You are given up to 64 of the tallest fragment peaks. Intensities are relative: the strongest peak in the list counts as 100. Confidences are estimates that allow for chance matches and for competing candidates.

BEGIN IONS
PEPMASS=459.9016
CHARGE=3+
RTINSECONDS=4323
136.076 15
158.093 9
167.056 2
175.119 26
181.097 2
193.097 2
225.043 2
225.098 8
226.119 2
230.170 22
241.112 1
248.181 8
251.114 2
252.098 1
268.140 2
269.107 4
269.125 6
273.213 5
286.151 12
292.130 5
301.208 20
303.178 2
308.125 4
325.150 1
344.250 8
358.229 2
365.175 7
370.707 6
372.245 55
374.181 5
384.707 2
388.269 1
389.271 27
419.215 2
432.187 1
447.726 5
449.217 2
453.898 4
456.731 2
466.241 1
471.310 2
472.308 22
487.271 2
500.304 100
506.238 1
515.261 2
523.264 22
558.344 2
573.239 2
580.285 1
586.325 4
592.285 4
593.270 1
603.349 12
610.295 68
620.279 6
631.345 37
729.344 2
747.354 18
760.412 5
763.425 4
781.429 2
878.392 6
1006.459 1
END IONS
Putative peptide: (tmt)-AAQMHSGYQR 0.99
PTMs: a TMT 6/10/11-plex tag on the N-terminus | Molecular formula: C55[13C]4H93N18[15N]O17S | Calculated mass: 1376.6822 Da | Bonds covered: 9 of 9 | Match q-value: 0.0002 | Source protein: RNA-binding protein 14 (RBM14, Q96PK6) | Residues: 658-667 | Species: Homo sapiens | Observed mass: 1376.683 Da
Marked peaks:
- 136.076: imm. Y
- 158.093: y1-NH3
- 175.119: y1
- 225.098: int HS
- 230.170: whole tag
- 241.112: int MH-CO
- 269.107: int MH
- 273.213: a1
- 286.151: y2-NH3
- 292.130: int YQ
- 301.208: b1
- 303.178: y2
- 308.125: int SGY
- 344.250: a2
- 365.175: y6-H2O(2+)
- 372.245: b2
- 374.181: y6(2+)
- 384.707: b5(2+)
- 419.215: b6-H2O(2+)
- 447.726: b7-H2O(2+)
- 449.217: y3-NH3
- 453.898: p-H2O(3+)
- 456.731: b7(2+)
- 466.241: y3
- 472.308: a3
- 500.304: b3
- 506.238: y4-NH3
- 523.264: y4
- 592.285: y5-H2O
- 593.270: y5-NH3
- 603.349: a4
- 610.295: y5
- 631.345: b4
- 729.344: y6-H2O
- 747.354: y6
- 878.392: y7
- 1006.459: y8

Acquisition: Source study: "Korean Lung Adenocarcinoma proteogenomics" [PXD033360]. This sample is of Homo sapiens origin. Recorded for this sample: material: lung tissue; clinical group: never-smoker lung adenocarcinoma without EGFR or ALK alteration; extract: tryptic peptides, high-pH reversed-phase fraction, global proteome; fraction: 10. For digestion, trypsin was used. The measurements used Q Exactive as the mass spectrometer and HCD for fragmentation.